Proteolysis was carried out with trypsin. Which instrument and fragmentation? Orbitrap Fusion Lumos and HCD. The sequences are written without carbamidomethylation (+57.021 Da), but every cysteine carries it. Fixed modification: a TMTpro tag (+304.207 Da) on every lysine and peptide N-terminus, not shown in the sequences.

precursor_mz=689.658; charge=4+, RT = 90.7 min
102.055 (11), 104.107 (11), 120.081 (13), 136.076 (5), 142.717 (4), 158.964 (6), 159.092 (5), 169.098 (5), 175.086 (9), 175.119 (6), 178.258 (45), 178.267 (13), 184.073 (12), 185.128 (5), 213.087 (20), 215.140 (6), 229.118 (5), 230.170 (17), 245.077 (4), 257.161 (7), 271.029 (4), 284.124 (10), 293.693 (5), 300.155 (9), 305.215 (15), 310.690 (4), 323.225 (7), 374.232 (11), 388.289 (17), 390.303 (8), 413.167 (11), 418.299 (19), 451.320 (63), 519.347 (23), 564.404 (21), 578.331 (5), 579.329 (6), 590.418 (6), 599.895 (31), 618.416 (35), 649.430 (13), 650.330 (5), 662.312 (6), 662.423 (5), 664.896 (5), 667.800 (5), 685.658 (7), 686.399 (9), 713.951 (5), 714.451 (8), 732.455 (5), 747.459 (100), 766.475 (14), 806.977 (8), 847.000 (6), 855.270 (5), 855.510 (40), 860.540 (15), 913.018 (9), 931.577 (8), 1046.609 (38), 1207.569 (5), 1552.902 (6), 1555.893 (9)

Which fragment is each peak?
451.320 [y1]; 564.404 [y2]; 766.475 [y3]; 599.895 [y4^2]; 649.430 [y5^2]; 713.951 [y6^2]; 806.977 [y8^2]; 855.510 [y9^2]; 913.018 [y10^2]; 418.299 [b1]; 519.347 [b2]; 618.416 [b3]; 747.459 [b4]; 860.540 [b5]; 931.577 [b6]; 1046.609 [b7]; 847.000 [y9-NH3^2]; 390.303 [a1]; 590.418 [a3]; 185.128 [internal LA]; 213.087 [internal DP]; 229.118 [internal VE]; 284.124 [internal ADP]; 300.155 [internal LAD]; 413.167 [internal PDAE]; 732.455 [internal AEVK]; 102.055 [E immonium]; 159.092 [W immonium]; 305.215 [cleaved tag]; 714.451 [y6^2 M+1]

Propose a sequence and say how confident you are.
LTVELADPDAEVKW[Oxidation]LK, highly likely

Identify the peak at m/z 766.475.
The annotation at m/z 766.475 is y3, which stands for the last 3 residues (WLK), charge 1+.

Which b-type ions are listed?
b1, b2, b3, b4, b5, b6 and b7.

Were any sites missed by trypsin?
1 missed, following K13.

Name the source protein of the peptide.
Myosin-binding protein C, cardiac-type (Mybpc3, O70468), residues 379 to 394.